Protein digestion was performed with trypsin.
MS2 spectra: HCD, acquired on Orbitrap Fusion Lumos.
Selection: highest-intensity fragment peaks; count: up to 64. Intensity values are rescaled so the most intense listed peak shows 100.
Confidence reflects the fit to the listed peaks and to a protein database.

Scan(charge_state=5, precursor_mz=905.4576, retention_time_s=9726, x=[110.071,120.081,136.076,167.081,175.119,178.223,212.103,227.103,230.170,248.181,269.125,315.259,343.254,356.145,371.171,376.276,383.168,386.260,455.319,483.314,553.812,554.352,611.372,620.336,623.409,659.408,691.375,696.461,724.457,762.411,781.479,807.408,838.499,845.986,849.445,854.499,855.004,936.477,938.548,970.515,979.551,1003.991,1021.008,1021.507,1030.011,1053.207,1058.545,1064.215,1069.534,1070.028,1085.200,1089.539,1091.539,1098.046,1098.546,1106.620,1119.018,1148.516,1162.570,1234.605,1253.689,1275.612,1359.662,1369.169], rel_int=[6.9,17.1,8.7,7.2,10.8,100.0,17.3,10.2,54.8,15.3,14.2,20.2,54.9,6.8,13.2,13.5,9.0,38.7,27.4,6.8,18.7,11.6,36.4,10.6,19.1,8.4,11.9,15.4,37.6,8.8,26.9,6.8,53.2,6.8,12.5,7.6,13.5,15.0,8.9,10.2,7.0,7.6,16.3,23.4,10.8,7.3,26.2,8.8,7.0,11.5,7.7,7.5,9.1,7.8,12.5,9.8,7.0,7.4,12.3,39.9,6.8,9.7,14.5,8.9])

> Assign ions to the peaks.
175.119 (y1), 620.336 (y6), 691.375 (y7), 762.411 (y8), 849.445 (y9), 936.477 (y10), 1234.605 (y13), 343.254 (b1), 554.352 (b3), 611.372 (b4), 724.457 (b5), 781.479 (b6), 838.499 (b7), 1106.620 (b10), 1253.689 (b11), 854.499 (b13 2+), 938.548 (b15 2+), 1021.008 (y20-H3PO4 2+), 1069.534 (y21-H3PO4 2+), 1098.046 (y22-H3PO4 2+), 1162.570 (y23-H3PO4 2+), 1275.612 (y25-H3PO4 2+), 1359.662 (y27-H3PO4 2+), 845.986 (b13-NH3 2+), 315.259 (a1), 696.461 (a5), 212.103 (internal-PN), 227.103 (internal-PE), 269.125 (internal-PNG), 356.145 (internal-PEE), 455.319 (internal-PK[TMT6plex]), 623.409 (internal-PK[TMT6plex]PA), 659.408 (internal-GFPK[TMT6plex]), 120.081 (imm F), 230.170 (tag ion), 855.004 (b13 2+ isotope), 1021.507 (y20-H3PO4 2+ isotope), 1070.028 (y21-H3PO4 2+ isotope), 1098.546 (y22-H3PO4 2+ isotope)

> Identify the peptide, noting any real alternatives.
* [TMT6plex]-LPNGLGGPNGFPK[TMT6plex]PAPEEGPPELNRQS[Phospho]PNSSSAATSVASR (0.98)

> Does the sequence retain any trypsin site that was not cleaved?
Missed after R25; count 1.

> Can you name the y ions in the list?
y1, y6, y7, y8, y9, y10 and y13.